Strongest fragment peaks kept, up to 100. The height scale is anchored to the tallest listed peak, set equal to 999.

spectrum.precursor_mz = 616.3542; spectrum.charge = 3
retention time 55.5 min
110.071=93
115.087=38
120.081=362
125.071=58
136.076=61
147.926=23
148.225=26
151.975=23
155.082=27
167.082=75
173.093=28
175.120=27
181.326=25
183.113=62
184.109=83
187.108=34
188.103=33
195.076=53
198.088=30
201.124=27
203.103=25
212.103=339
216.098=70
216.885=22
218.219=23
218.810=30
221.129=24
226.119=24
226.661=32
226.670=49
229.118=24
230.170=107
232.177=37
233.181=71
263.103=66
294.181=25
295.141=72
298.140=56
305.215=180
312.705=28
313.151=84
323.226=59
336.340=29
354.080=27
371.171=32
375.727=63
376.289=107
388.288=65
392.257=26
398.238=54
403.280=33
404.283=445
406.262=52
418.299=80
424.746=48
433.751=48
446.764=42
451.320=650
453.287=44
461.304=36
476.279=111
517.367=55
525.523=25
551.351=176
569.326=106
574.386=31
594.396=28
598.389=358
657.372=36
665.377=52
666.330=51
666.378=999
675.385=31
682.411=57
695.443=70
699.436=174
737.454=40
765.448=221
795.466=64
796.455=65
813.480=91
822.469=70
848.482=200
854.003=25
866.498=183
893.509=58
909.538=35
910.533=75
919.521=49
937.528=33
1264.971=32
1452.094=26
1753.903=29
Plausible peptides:
1. (tmtpro)-VFDVTAPNTFK(tmtpro) (prob. 0.99)
Molecular formula: C74[13C]14H137N15[15N]4O23; Calculated mass: 1846.0486 Da; Error: -4.2 ppm; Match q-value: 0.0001; Protein: Ras-related protein Rab-7a (RAB7A, P51149); Taxon: Homo sapiens; Measured neutral mass: 1846.041 Da; Specificity: one end was not made by the enzyme
Assignments:
451.320: y1
598.389: y2
699.436: y3
813.480: y4
910.533: y5
404.283: b1
551.351: b2
666.378: b3
765.448: b4
866.498: b5
937.528: b6
682.411: y3-NH3
795.466: y4-H2O
796.455: y4-NH3
398.238: y4-H2O²⁺
893.509: y5-NH3
446.764: y5-H2O²⁺
848.482: b5-H2O
919.521: b6-H2O
376.289: a1
737.454: a4
909.538: a6
155.082: int TA-H2O
173.093: int TA
183.113: int VT-H2O
184.109: int PN-CO
188.103: int NT-CO
198.088: int NT-H2O
201.124: int VT
212.103: int PN
216.098: int NT
263.103: int FD
295.141: int PNT-H2O
313.151: int PNT
120.081: imm F
305.215: tag ion

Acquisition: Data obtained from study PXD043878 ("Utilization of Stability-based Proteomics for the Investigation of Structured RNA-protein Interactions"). The sample was taken from Homo sapiens. The sample: strain: LNCaP; material: nuclear lysate. Peptides were generated by digestion with trypsin. Instrument and fragmentation method: Orbitrap Exploris 480, HCD.